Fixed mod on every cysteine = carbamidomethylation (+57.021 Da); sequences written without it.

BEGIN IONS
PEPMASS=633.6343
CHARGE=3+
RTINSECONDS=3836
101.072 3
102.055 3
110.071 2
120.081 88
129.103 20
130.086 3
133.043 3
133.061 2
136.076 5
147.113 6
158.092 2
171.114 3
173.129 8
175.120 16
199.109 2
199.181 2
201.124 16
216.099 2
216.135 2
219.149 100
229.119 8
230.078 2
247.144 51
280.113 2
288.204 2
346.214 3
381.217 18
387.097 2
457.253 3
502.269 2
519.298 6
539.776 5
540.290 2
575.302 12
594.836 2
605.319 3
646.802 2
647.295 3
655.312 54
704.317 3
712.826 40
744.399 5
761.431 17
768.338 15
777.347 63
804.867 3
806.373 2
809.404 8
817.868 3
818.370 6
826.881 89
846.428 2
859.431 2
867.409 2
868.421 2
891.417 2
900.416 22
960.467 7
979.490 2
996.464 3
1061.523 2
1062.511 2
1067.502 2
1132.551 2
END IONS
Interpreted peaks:
| m/z | ion |
|---|---|
| 175.120 | y1 +R |
| 519.298 | y4 +STR |
| 761.431 | y6 +LE |
| 381.217 | y6^2+ |
| 539.776 | y9^2+ +TTD |
| 575.302 | y10^2+ +A |
| 655.312 | y11^2+ +C |
| 712.826 | y12^2+ +D |
| 777.347 | y13^2+ +E |
| 826.881 | y14^2+ +V |
| 900.416 | y15^2+ +F |
| 247.144 | b2 +VF |
| 346.214 | b3 +V |
| 158.092 | y1-NH3 |
| 502.269 | y4-NH3 |
| 744.399 | y6-NH3 |
| 859.431 | y7-NH3 |
| 960.467 | y8-NH3 |
| 1061.523 | y9-NH3 |
| 1132.551 | y10-NH3 |
| 646.802 | y11-NH3^2+ |
| 704.317 | y12-NH3^2+ |
| 768.338 | y13-H2O^2+ |
| 817.868 | y14-H2O^2+ |
| 818.370 | y14-NH3^2+ |
| 891.417 | y15-H2O^2+ |
| 219.149 | a2 |
| 201.124 | VE-CO internal |
| 229.119 | VE internal |
| 102.055 | imm. E |
| 120.081 | imm. F |
| 133.043 | imm. C(cam) |
Proposed peptides:
1) VFVEDCATTDLESTRR 99%
Mods: only the fixed ones
Monoisotopic mass: 1897.8840 Da
Precursor error: -1.5 ppm
Bond coverage: 10 of 15
Taxon: Homo sapiens

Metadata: Sample source (organism): Homo sapiens. Conditions of this sample: material: peripheral blood mononuclear cells; treatment: inflammatory stimulation plus dexamethasone; extract: cytoplasmic proteins. The peptides result from digestion with trypsin. MS/MS fragmentation: HCD.